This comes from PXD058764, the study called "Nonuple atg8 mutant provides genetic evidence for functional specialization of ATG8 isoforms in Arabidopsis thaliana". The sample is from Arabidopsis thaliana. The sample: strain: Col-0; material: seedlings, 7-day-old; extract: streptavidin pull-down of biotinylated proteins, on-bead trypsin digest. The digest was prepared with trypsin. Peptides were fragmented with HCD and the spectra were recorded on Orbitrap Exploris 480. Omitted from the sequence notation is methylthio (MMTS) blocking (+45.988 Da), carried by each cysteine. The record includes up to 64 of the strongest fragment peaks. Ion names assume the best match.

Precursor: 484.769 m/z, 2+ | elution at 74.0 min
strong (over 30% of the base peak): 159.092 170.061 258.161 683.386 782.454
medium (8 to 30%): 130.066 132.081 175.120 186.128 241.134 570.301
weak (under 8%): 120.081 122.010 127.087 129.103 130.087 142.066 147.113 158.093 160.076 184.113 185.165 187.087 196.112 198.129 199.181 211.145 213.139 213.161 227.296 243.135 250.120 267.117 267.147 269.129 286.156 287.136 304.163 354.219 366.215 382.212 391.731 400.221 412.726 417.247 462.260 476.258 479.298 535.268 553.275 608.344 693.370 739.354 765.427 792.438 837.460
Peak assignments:
  175.120 y1
  304.163 y2
  417.247 y3
  570.301 y4
  683.386 y5
  782.454 y6
  391.731 y6^2
  286.156 b2
  158.093 y1-NH3
  287.136 y2-NH3
  400.221 y3-NH3
  553.275 y4-NH3
  765.427 y6-NH3
  258.161 a2
  476.258 parent-NH3^2
  185.165 int. VI-CO
  213.161 int. VI
  243.135 int. IE
  267.147 int. IH(+15.99)
  366.215 int. VIH(+15.99)
  479.298 int. VIH(+15.99)I
  159.092 immonium W
Top hit: WVIH(+15.99)IER
How sure: 90%
Elemental formula: C45H69N13O11
Matched intensity: 64%
Bond coverage: 6 of 6
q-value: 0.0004
Residues whose order the peaks leave open: none